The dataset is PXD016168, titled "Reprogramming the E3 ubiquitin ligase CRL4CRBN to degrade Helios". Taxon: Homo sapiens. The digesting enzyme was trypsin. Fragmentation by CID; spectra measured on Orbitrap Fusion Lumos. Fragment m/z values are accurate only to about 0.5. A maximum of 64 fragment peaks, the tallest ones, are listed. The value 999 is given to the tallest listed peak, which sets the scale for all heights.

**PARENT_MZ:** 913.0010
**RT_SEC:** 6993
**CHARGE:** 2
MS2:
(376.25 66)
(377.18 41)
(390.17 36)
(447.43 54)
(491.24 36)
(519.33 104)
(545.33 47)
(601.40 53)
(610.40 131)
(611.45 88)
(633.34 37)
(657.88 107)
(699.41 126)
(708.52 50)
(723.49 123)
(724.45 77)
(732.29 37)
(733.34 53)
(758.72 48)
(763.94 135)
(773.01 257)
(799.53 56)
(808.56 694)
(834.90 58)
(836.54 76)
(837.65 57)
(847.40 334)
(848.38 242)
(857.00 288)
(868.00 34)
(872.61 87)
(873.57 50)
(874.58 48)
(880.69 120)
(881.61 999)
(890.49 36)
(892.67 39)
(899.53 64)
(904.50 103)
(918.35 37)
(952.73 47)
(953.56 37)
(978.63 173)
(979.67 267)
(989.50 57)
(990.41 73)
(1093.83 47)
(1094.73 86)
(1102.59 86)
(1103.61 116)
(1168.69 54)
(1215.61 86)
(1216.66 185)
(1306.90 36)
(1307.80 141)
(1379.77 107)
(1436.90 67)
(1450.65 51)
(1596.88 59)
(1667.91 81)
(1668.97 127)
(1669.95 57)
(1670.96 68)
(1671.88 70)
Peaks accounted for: y1 = 376.25; b1 = 390.17; y2 = 447.43; a2 = 491.24; b2 = 519.33; y3 = 610.40; b4 = 633.34; y4 = 723.49; b5 = 732.29; y5 = 836.54; b6 = 847.40; b7 = 918.35; y7 = 978.63; b8 = 989.50; b9 = 1102.59; b10 = 1215.61; y11 = 1306.90
Possible sequences: {"(+229.16)-C(+57.02)EGGVDAALLYAK(+229.16)": "very high, 99%"}
Modified residues: a TMT 6/10/11-plex tag on the N-terminus, carbamidomethylation on C1 and a TMT 6/10/11-plex tag on K13
Molecular formula: C75[13C]8H135N17[15N]2O24S
Monoisotopic mass: 1823.9857 Da
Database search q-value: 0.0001
From protein: Rho GTPase-activating protein 45 (ARHGAP45, Q92619)
Residues: 278-290
Species: Homo sapiens
Stretches of unproven order: none